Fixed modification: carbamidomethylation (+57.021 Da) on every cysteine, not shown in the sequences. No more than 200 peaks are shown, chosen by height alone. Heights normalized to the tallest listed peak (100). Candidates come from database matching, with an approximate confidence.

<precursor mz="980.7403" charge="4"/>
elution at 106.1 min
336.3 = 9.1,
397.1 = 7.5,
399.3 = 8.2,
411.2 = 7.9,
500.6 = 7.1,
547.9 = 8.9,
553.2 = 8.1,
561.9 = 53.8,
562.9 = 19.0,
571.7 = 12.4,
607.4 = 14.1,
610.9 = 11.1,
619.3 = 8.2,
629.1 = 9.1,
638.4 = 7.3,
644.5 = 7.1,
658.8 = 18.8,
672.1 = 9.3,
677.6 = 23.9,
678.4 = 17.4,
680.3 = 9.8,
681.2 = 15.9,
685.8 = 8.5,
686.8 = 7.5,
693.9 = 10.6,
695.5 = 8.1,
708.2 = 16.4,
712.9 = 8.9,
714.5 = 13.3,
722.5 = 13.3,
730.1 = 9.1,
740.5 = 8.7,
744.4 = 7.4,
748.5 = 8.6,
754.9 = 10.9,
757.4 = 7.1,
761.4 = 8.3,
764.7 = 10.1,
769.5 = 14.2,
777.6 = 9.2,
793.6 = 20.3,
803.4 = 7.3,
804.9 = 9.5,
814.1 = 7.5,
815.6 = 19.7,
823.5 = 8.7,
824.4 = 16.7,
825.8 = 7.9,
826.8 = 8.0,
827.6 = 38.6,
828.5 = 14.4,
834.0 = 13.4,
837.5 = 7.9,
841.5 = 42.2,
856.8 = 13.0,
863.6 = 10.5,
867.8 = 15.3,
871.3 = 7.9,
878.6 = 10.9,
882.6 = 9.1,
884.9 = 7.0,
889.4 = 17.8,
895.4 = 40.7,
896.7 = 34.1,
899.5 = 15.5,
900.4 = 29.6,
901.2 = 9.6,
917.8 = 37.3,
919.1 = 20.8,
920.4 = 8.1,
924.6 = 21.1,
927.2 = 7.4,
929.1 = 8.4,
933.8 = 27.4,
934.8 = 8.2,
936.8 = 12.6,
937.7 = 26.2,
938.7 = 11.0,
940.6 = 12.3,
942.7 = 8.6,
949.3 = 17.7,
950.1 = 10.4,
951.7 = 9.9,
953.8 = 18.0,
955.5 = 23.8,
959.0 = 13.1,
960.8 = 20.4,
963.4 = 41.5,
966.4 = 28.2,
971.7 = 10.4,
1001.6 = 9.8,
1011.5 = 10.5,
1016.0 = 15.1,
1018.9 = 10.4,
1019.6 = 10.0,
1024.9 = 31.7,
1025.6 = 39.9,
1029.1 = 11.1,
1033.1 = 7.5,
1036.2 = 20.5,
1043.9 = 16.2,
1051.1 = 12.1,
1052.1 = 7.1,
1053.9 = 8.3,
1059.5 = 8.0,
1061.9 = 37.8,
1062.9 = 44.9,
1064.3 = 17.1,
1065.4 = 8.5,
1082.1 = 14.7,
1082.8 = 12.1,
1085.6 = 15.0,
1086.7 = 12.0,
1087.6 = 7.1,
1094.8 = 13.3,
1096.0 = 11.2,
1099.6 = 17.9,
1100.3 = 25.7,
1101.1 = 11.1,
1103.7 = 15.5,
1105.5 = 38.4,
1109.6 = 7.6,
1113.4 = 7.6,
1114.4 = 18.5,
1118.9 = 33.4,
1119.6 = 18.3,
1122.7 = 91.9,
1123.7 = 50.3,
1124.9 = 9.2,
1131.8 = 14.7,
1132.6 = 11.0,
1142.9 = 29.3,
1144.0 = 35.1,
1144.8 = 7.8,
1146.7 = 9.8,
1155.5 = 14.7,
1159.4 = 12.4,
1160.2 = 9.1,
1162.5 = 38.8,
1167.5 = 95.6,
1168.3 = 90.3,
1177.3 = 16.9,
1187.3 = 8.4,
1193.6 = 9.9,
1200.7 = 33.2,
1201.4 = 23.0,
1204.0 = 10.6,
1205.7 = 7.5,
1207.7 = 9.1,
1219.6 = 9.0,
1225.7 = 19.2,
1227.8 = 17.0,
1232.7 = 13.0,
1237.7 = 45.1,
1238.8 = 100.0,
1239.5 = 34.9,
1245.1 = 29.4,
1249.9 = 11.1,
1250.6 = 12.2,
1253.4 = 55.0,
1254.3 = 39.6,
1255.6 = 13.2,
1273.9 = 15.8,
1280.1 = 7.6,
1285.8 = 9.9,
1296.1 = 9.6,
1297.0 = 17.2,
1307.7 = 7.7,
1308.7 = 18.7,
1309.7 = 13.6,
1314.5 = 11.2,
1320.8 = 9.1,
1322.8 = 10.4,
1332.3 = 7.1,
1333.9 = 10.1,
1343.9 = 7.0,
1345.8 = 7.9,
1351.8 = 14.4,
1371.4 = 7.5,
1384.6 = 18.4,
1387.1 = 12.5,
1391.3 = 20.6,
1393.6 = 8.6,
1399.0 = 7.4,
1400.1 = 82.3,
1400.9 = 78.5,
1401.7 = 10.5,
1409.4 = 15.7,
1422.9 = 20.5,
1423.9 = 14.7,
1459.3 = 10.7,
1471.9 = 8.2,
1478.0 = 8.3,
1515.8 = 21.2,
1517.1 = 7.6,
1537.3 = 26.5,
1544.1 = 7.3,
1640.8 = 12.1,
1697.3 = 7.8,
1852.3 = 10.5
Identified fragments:
y6: 777.6
y7 +F: 924.6
y8 +T: 1025.6
y9 +P: 1122.7
y9++: 561.9
y10 +D: 1237.7
y11 +A: 1308.7
y15++: 917.8
y18++ +SSD: 1061.9
y19++ +L: 1118.9
y22++ +GNV: 1253.4
y28+++: 1024.9
y29+++ +I: 1062.9
y30+++ +Q: 1105.5
y31+++ +D: 1144.0
y32+++ +A: 1167.5
y33+++ +V: 1200.7
b6: 607.4
b15: 1471.9
b18++ +NVL: 899.5
b22++: 1094.8
b24++ +FY: 1249.9
b26+++ +NA: 895.4
b27++ +D: 1400.1
y19-H2O++: 1109.6
b11-H2O: 1059.5
b16++ or y13++: 793.6
y9 isotope: 1123.7
y11 isotope: 1309.7
Interpretation: AK(+8)NVADQIGATTHVGNVLSSDTFYNADPTFNDAWK(+8)K(+8) - 99%
Modifications: a heavy SILAC label on K2, a heavy SILAC label on K35 and a heavy SILAC label on K36 | Chemical formula: C154[13C]18H259N41[15N]6O57 | Monoisotopic mass: 3918.9239 Da | Mass error: +2.1 ppm | Explained intensity: 28% | Backbone bonds with an ion: 19 of 35 | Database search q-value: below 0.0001 | Protein: Purine nucleoside phosphorylase DeoD-type (deoD, A0A0H3K9T7) | Residues: 140-175 | Organism: Staphylococcus aureus | Precursor neutral mass: 3918.932 Da

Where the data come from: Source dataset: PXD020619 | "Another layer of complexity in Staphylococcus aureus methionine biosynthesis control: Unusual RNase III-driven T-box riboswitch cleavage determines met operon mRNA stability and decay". The sample is from Staphylococcus aureus subsp. aureus str. Newman. Enzyme: trypsin. The fragments were produced by CID. The fragment scans are low resolution (about ±0.5 m/z).